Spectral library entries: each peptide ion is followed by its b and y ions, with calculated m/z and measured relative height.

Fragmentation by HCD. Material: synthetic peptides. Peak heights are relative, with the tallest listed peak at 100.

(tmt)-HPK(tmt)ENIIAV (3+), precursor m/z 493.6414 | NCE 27
    118.086 ... 9 <y(1)>
    189.123 ... 21 <y(2)>
    302.207 ... 2 <y(3)>
    367.229 ... 6 <b(1)>
    411.274 ... 3 <b(3)^2+>
    475.795 ... 3 <b(4)^2+>
    532.816 ... 33 <b(5)^2+>
    589.358 ... 100 <b(6)^2+>
    645.900 ... 60 <b(7)^2+>
    681.419 ... 25 <b(8)^2+>

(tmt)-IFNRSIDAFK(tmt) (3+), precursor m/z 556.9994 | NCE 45
    262.176 ... 1 <y(2)^2+>
    343.254 ... 100 <b(1)>
    376.276 ... 90 <y(1)>
    380.737 ... 31 <b(4)^2+>
    424.253 ... 13 <b(5)^2+>
    480.795 ... 6 <b(6)^2+>
    490.323 ... 55 <b(2)>
    523.344 ... 49 <y(2)>
    533.316 ... 2 <y(7)^2+>
    538.309 ... 64 <b(7)^2+>
    573.827 ... 5 <b(8)^2+>
    590.338 ... 4 <y(8)^2+>
    594.381 ... 78 <y(3)>
    604.366 ... 36 <b(3)>
    647.361 ... 4 <b(9)^2+>
    663.872 ... 6 <y(9)^2+>
    709.408 ... 42 <y(4)>
    760.467 ... 3 <b(4)>
    822.492 ... 11 <y(5)>
    847.499 ... 7 <b(5)>
    909.524 ... 12 <y(6)>
    960.583 ... 1 <b(6)>
    1075.610 ... 11 <b(7)>
    1146.647 ... 2 <b(8)>
    1293.715 ... 2 <b(9)>

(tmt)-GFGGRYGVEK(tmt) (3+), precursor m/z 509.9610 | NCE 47
    287.192 ... 54 <b(1)>
    352.706 ... 18 <b(5)^2+>
    376.276 ... 100 <y(1)>
    434.260 ... 46 <b(2)>
    462.748 ... 7 <b(7)^2+>
    491.282 ... 49 <b(3)>
    505.318 ... 90 <y(2)>
    548.303 ... 52 <b(4)>
    604.387 ... 15 <y(3)>
    661.408 ... 55 <y(4)>
    824.472 ... 28 <y(5)>

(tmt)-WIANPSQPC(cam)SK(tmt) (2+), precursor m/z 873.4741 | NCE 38
    376.276 ... 17 <y(1)>
    416.250 ... 87 <b(1)>
    463.308 ... 17 <y(2)>
    529.334 ... 49 <b(2)>
    600.371 ... 37 <b(3)>
    623.338 ... 7 <y(3)>
    714.414 ... 43 <b(4)>
    720.391 ... 100 <y(4)>
    811.466 ... 3 <b(5)>
    848.450 ... 5 <y(5)>
    898.498 ... 5 <b(6)>
    935.482 ... 6 <y(6)>
    1026.557 ... 6 <b(7)>
    1032.535 ... 27 <y(7)>
    1146.578 ... 4 <y(8)>
    1217.615 ... 4 <y(9)>
    1330.699 ... 2 <y(10)>

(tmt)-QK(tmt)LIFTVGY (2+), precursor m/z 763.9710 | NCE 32
    182.081 ... 4 <y(1)>
    239.103 ... 5 <y(2)>
    338.171 ... 3 <y(3)>
    439.219 ... 1 <y(4)>
    471.331 ... 40 <b(4)^2+>
    544.865 ... 49 <b(5)^2+>
    586.287 ... 1 <y(5)>
    595.389 ... 100 <b(6)^2+>
    644.923 ... 46 <b(7)^2+>
    673.434 ... 43 <b(8)^2+>
    715.487 ... 4 <b(2)>
    828.571 ... 7 <b(3)>
    941.655 ... 9 <b(4)>
    1088.723 ... 6 <b(5)>
    1169.713 ... 2 <y(8)>
    1189.771 ... 5 <b(6)>

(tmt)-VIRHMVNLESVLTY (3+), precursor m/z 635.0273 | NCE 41
    182.081 ... 39 <y(1)>
    283.129 ... 28 <y(2)>
    329.239 ... 5 <b(1)>
    368.245 ... 2 <b(4)^2+>
    433.765 ... 6 <b(5)^2+>
    442.323 ... 2 <b(2)>
    483.299 ... 17 <b(6)^2+>
    540.321 ... 61 <b(7)^2+>
    596.863 ... 29 <b(8)^2+>
    598.424 ... 8 <b(3)>
    661.384 ... 100 <b(9)^2+>
    704.900 ... 70 <b(10)^2+>
    754.434 ... 6 <b(11)^2+>
    965.592 ... 2 <b(6)>
    1079.635 ... 3 <b(7)>

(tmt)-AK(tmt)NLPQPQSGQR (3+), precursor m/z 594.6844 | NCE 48
    175.119 ... 80 <y(1)>
    301.207 ... 20 <b(1)>
    303.178 ... 6 <y(2)>
    329.736 ... 22 <b(2)^2+>
    360.199 ... 10 <y(3)>
    386.758 ... 100 <b(3)^2+>
    443.300 ... 55 <b(4)^2+>
    447.231 ... 14 <y(4)>
    491.826 ... 5 <b(5)^2+>
    555.855 ... 15 <b(6)^2+>
    575.290 ... 7 <y(5)>
    658.465 ... 8 <b(2)>
    672.342 ... 55 <y(6)>
    772.508 ... 17 <b(3)>
    800.401 ... 4 <y(7)>
    885.592 ... 3 <b(4)>
    897.454 ... 29 <y(8)>
    1010.538 ... 4 <y(9)>

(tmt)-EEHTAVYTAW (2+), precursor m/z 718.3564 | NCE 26
    205.097 ... 18 <y(1)>
    276.134 ... 16 <y(2)>
    359.213 ... 2 <b(1)>
    377.182 ... 11 <y(3)>
    399.203 ... 54 <b(5)^2+>
    448.737 ... 100 <b(6)^2+>
    488.255 ... 4 <b(2)>
    530.269 ... 52 <b(7)^2+>
    540.245 ... 9 <y(4)>
    580.793 ... 41 <b(8)^2+>
    616.311 ... 29 <b(9)^2+>
    625.314 ... 14 <b(3)>
    726.362 ... 12 <b(4)>
    797.399 ... 32 <b(5)>
    896.468 ... 55 <b(6)>
    1059.531 ... 23 <b(7)>
    1160.578 ... 7 <b(8)>
    1231.616 ... 4 <b(9)>

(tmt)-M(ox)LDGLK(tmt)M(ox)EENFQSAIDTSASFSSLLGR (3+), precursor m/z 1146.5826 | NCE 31
    175.119 ... 1 <y(1)>
    605.317 ... 3 <b(3)>
    866.473 ... 1 <y(8)>
    899.960 ... 1 <b(11)^2+>
    937.510 ... 1 <y(9)>
    963.989 ... 2 <b(12)^2+>
    1007.505 ... 1 <b(13)^2+>
    1024.542 ... 2 <y(10)>
    1043.023 ... 2 <b(14)^2+>
    1099.566 ... 2 <b(15)^2+>
    1125.590 ... 100 <y(11)>
    1157.079 ... 2 <b(16)^2+>
    1240.617 ... 4 <y(12)>
    1353.701 ... 2 <y(13)>
    1424.738 ... 2 <y(14)>
    1474.729 ... 2 <y(25)^2+>
    1511.770 ... 2 <y(15)>

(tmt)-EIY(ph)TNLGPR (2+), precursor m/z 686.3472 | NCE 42
    175.119 ... 61 <y(1)>
    272.172 ... 44 <y(2)>
    329.193 ... 50 <y(3)>
    359.213 ... 100 <b(1)>
    442.277 ... 25 <y(4)>
    472.297 ... 50 <b(2)>
    556.320 ... 14 <y(5)>
    657.368 ... 8 <y(6)>
    715.327 ... 29 <b(3)>
    816.374 ... 12 <b(4)>
    900.398 ... 10 <y(7)>
    930.417 ... 40 <b(5)>
    1013.482 ... 11 <y(8)>
    1043.501 ... 5 <b(6)>
    1100.523 ... 7 <b(7)>

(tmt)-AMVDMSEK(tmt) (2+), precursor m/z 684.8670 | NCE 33
    301.207 ... 51 <b(1)>
    376.276 ... 59 <y(1)>
    432.248 ... 51 <b(2)>
    531.316 ... 20 <b(3)>
    592.350 ... 16 <y(3)>
    646.343 ... 100 <b(4)>
    723.391 ... 84 <y(4)>
    777.384 ... 14 <b(5)>
    838.418 ... 47 <y(5)>
    937.486 ... 20 <y(6)>
    993.458 ... 12 <b(7)>
    1068.527 ... 18 <y(7)>

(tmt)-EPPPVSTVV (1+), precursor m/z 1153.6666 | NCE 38
    217.155 ... 4 <y(2)>
    359.213 ... 80 <b(1)>
    405.234 ... 1 <y(4)>
    456.266 ... 69 <b(2)>
    553.318 ... 16 <b(3)>
    601.356 ... 10 <y(6)>
    698.408 ... 100 <y(7)>
    749.440 ... 4 <b(5)>
    795.461 ... 53 <y(8)>
    836.472 ... 4 <b(6)>
    937.519 ... 3 <b(7)>

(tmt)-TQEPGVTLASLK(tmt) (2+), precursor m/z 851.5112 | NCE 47
    331.218 ... 100 <b(1)>
    376.276 ... 59 <y(1)>
    431.284 ... 40 <y(6)^2+>
    459.276 ... 84 <b(2)>
    489.360 ... 19 <y(2)>
    576.392 ... 24 <y(3)>
    588.319 ... 60 <b(3)>
    647.429 ... 14 <y(4)>
    685.372 ... 8 <b(4)>
    742.393 ... 23 <b(5)>
    760.513 ... 6 <y(5)>
    841.462 ... 9 <b(6)>
    861.561 ... 5 <y(6)>
    942.509 ... 7 <b(7)>
    1055.593 ... 2 <b(8)>
    1114.703 ... 1 <y(9)>
    1126.631 ... 1 <b(9)>

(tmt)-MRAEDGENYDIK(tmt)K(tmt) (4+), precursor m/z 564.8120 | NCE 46
    259.160 ... 27 <b(2)^2+>
    294.678 ... 4 <b(3)^2+>
    359.199 ... 32 <b(4)^2+>
    361.211 ... 25 <b(1)>
    367.270 ... 14 <y(2)^2+>
    376.276 ... 100 <y(1)>
    416.713 ... 86 <b(5)^2+>
    423.812 ... 52 <y(3)^2+>
    445.224 ... 13 <b(6)^2+>
    481.326 ... 17 <y(4)^2+>
    509.745 ... 29 <b(7)^2+>
    517.312 ... 7 <b(2)>
    562.858 ... 10 <y(5)^2+>
    566.766 ... 42 <b(8)^2+>
    588.349 ... 3 <b(3)>
    619.879 ... 9 <y(6)^2+>
    648.298 ... 7 <b(9)^2+>
    705.812 ... 44 <b(10)^2+>
    712.911 ... 6 <y(8)^2+>
    717.392 ... 10 <b(4)>
    733.534 ... 4 <y(2)>
    832.418 ... 42 <b(5)>
    834.946 ... 1 <y(10)^2+>
    846.618 ... 2 <y(3)>
    889.440 ... 7 <b(6)>
    940.982 ... 2 <b(12)^2+>
    961.645 ... 2 <y(4)>
    1018.482 ... 14 <b(7)>
    1132.525 ... 13 <b(8)>
    1410.616 ... 20 <b(10)>